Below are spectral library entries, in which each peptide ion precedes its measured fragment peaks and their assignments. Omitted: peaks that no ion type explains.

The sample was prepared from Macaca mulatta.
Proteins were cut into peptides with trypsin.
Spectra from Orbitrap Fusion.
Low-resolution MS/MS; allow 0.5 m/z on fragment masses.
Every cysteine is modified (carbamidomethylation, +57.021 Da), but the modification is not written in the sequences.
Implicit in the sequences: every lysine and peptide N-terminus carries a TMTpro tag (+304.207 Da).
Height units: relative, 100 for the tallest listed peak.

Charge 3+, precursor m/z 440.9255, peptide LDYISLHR
```text
256.69   8 "y4^2"
312.15   7 "y2"
313.15   10 "y5^2"
394.69   28 "y6^2"
425.19   17 "y3"
435.18   9 "parent-18^3"
512.24   100 "y4"
513.26   29 "y4 13C"
533.30   49 "b2"
534.23   14 "b2 13C"
573.77   6 "b7^2"
625.30   8 "y5"
696.35   73 "b3"
697.34   25 "b3 13C"
809.34   12 "b4"
```
Conf.: 0.99

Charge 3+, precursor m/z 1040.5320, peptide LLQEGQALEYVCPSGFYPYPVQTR
```text
522.79   19 "b7^2"
579.34   14 "b8^2"
600.35   47 "y5"
601.31   12 "y5 13C"
643.87   31 "b9^2"
706.40   12 "y12^2"
725.40   22 "b10^2"
774.90   29 "b11^2"
786.81   16 "y13^2"
854.91   8 "b12^2"
860.50   100 "y7"
861.45   38 "y7 13C"
973.51   16 "b6"
974.49   12 "b6 13C"
1023.52   46 "y8"
1024.51   15 "y8 13C"
1044.53   10 "b7"
1045.58   5 "b7 13C"
1049.04   7 "b16^2"
1131.05   17 "b17^2"
1157.66   13 "b8"
1158.61   8 "b8 13C"
1170.60   6 "y9"
1227.59   11 "y10"
1261.10   11 "b19^2"
1286.74   30 "b9"
1287.69   16 "b9 13C"
1358.78   7 "b21^2"
1411.72   37 "y12"
1412.73   28 "y12 13C"
1449.79   17 "b10"
1548.87   70 "b11"
1549.87   45 "b11 13C"
1571.76   22 "y13"
1572.72   15 "y13 13C"
1708.92   54 "b12"
1709.85   33 "b12 13C"
```
Conf.: 0.99

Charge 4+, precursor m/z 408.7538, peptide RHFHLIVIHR
```text
312.17   11 "y2"
319.26   6 "y5^2"
332.69   14 "b5^3"
375.81   5 "y6^2"
425.26   51 "y3"
426.24   10 "y3 13C"
441.73   46 "b4^2"
498.29   100 "b5^2"
524.31   87 "y4"
554.84   52 "b6^2"
604.36   22 "b7^2"
637.36   11 "y5"
```
Conf.: 0.99